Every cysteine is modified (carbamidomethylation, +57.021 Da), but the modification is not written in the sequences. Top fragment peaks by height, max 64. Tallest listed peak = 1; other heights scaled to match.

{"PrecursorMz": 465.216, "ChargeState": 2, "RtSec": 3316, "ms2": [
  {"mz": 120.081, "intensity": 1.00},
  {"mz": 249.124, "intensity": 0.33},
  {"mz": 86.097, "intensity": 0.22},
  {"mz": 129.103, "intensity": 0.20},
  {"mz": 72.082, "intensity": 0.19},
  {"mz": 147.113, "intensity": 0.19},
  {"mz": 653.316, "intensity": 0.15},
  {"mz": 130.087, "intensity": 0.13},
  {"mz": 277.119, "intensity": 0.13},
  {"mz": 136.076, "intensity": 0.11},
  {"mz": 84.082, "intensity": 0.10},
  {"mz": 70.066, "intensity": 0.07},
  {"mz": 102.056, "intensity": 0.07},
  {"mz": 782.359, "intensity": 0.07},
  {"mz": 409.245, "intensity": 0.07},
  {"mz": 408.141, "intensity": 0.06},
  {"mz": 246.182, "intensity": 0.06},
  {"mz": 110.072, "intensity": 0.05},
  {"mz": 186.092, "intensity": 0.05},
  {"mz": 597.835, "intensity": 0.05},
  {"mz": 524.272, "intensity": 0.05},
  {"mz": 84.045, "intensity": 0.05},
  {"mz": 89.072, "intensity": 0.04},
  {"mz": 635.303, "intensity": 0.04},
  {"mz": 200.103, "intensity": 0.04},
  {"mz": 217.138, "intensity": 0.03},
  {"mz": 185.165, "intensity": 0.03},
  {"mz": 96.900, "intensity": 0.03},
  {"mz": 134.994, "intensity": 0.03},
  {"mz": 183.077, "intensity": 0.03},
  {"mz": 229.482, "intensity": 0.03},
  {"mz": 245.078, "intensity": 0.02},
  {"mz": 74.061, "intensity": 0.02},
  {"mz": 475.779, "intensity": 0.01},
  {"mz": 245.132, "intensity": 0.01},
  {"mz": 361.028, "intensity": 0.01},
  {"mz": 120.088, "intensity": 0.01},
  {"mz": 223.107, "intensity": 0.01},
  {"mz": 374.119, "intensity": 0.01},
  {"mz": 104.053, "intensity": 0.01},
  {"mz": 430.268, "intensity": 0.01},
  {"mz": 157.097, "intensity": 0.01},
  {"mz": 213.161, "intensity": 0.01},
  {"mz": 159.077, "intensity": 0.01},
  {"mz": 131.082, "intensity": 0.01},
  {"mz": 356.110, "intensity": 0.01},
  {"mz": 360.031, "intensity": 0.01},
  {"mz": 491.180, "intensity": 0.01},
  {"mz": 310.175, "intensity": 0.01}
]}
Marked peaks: {"y1": 147.113, "y2": 246.182, "y3": 409.245, "y4": 524.272, "y5": 653.316, "y6": 782.359, "b2": 277.119, "y1-H2O": 129.103, "y1-NH3": 130.087, "y5-H2O": 635.303, "a2": 249.124, "int. ED": 245.078, "int. EED-H2O": 356.110, "int. EED": 374.119, "int. EDY": 408.141, "imm. V": 72.082, "imm. E-H2O": 84.045, "imm. K-NH3": 84.082, "imm. E": 102.056, "imm. F": 120.081, "imm. Y": 136.076}
Candidate: FEEDYVK - almost certain, 99%
Molecular formula: C43H60N8O15; Calculated monoisotopic mass: 928.4178 Da; Backbone bonds with an ion: 6 of 6; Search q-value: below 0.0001; Protein match: Sulfotransferase 1 family member D1 (Sult1d1, Q3UZZ6); Order not shown by the fragments: none

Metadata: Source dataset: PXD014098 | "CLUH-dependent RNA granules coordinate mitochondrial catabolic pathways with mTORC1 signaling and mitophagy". Biological source: Mus musculus. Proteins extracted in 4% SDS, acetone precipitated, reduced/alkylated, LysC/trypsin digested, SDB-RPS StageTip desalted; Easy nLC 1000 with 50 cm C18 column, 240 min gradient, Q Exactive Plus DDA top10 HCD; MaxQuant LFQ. Digestion of the proteins employed trypsin. Fragmentation used: HCD.